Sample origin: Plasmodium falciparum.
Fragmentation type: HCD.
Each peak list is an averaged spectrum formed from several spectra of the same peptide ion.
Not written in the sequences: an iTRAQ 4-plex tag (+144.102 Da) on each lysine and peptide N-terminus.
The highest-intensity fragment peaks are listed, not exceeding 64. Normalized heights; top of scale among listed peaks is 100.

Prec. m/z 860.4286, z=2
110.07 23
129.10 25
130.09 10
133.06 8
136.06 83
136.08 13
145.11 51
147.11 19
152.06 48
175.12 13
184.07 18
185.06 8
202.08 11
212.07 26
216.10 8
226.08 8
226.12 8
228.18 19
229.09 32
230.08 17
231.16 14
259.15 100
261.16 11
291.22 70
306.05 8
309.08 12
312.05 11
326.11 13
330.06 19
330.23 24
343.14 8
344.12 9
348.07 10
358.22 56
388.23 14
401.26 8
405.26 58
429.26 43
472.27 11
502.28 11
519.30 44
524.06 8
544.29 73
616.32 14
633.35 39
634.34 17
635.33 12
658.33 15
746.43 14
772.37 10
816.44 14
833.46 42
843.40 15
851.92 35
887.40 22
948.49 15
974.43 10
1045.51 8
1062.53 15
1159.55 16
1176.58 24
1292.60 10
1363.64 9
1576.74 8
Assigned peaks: 291.22 is y1 +K, 405.26 is y2 +N, 519.30 is y3 +N, 633.35 is y4 +N, 746.43 is y5 +L, 833.46 is y6 +S, 948.49 is y7 +D, 1062.53 is y8 +N, 1176.58 is y9 +N, 259.15 is b1 +N, 358.22 is b2 +V, 429.26 is b3 +A, 544.29 is b4 +D, 658.33 is b5 +N, 772.37 is b6 +N, 887.40 is b7 +D, 974.43 is b8 +S, 388.23 is y2-NH3, 502.28 is y3-NH3, 616.32 is y4-NH3, 816.44 is y6-NH3, 1045.51 is y8-NH3, 1159.55 is y9-NH3, 231.16 is a1, 330.23 is a2, 401.26 is a3, 851.92 is prec-NH3^2, 202.08 is internal DN-CO, 229.09 is internal NN, 230.08 is internal DN, 343.14 is internal NNN, 344.12 is internal DNN, 145.11 is intact tag, 634.34 is y4 M+1
Hits:
1. NVADNNDSLNNNK (prob. 0.99)
Calculated monoisotopic mass: 1718.8427 Da | Matched intensity: 66% | Stretches of unproven order: none